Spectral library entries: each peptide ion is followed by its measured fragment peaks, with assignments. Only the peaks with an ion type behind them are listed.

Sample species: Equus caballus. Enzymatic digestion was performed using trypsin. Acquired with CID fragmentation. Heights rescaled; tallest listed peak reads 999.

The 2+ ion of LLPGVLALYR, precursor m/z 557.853
70.065 (110) Imm-P
72.080 (82) Imm-V
86.095 (242) Imm-L/I
127.085 (71) internal-PG-CO
155.080 (100) internal-PG
199.180 (404) a2
227.174 (134) b2
254.150 (88) internal-PGV
268.164 (67) internal-LPG
338.181 (29) y2
367.234 (80) internal-LPGV
444.768 (999) y8++
451.266 (28) y3
501.304 (95) y9++
522.293 (27) y4
593.404 (13) b6
635.391 (76) y5
791.477 (89) y7
888.528 (172) y8
Match confidence: very high